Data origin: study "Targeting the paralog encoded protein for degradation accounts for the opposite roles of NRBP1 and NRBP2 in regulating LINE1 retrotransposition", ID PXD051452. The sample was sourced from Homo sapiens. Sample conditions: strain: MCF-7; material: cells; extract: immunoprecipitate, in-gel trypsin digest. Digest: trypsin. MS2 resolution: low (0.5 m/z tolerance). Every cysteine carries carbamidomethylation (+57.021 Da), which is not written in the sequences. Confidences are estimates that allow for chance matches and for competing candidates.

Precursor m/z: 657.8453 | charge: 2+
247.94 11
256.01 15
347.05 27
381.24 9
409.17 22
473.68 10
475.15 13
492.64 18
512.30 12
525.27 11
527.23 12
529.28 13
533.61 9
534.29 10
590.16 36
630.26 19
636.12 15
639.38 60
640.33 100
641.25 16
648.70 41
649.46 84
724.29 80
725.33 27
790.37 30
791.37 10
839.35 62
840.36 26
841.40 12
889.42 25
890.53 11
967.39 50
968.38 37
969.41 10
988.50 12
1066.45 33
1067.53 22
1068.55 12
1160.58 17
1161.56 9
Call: [Delta:H(2)C(2)]-KGDVVCTPSGIR
Probability: 85%
Monoisotopic mass: 1313.6762 Da
Intensity explained: 22%
From protein: Protein capicua homolog (CIC, Q96RK0)
Order taken from the database: G2-D3, P8-R12
Annotation: 409.17 -> b4-NH3; 512.30 -> y5-NH3; 525.27 -> b5; 529.28 -> y5; 630.26 -> y6; 648.70 -> precursor-H2O(2+); 790.37 -> y7; 791.37 -> y7 13C; 889.42 -> y8; 890.53 -> y8 13C; 988.50 -> y9; 1160.58 -> y11; 1161.56 -> y11 13C